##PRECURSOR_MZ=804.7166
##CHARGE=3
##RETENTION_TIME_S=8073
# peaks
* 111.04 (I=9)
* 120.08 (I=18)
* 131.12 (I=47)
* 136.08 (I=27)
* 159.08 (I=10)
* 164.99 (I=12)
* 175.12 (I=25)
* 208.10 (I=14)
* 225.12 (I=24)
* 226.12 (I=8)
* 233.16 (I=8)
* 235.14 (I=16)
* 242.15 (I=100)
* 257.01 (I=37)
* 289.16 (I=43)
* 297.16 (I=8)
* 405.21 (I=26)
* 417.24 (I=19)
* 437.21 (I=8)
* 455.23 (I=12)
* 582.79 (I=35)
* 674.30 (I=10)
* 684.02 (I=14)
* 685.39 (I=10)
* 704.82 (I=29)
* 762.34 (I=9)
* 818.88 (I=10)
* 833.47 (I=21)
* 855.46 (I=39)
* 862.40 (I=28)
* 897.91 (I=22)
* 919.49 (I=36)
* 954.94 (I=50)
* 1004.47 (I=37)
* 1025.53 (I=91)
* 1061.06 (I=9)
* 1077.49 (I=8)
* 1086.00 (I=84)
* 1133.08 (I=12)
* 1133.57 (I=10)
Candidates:
  LQYVNASLDEDSEDFRNQLR, 99%
Mods: none
Molecular formula: C102H158N30O38
Calculated mass: 2411.1353 Da
Matched intensity: 56%
Observed mass: 2411.128 Da
Order not shown by the fragments: L1-Q2, E10-D11, S12-D14, F15-L19
Peak labels: y1 (175.12), y6 (833.47), y6^2 (417.24), y9^2 (582.79), y11^2 (704.82), y12^2 (762.34), y13^2 (818.88), y14^2 (862.40), y15^2 (897.91), y16^2 (954.94), y17^2 (1004.47), y18^2 (1086.00), b2 (242.15), b3 (405.21), y18-NH3^2 (1077.49), b2-NH3 (225.12), AS internal (159.08), imm(F) (120.08), imm(Y) (136.08)

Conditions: The biological material was derived from Phormidium sp. OSCR. Stable isotope probing with 13C-bicarbonate combined with metaproteomics was used to follow carbon transfer from the cyanobacterium Candidatus Phormidium alkaliphilum to heterotrophic members of an alkaliphilic soda-lake consortium. Cultures from a stirred photobioreactor received 2% 13C bicarbonate under a 16:8 h light:dark cycle. Samples were taken initially and at the end of each day and night over two days. The sample: material: cell pellet; treatment: 13C-bicarbonate (2% 13C); setting: stirred photobioreactor, 16:8 h light:dark. Digestion protease: trypsin. Mass spectrometer Q Exactive, fragmentation HCD.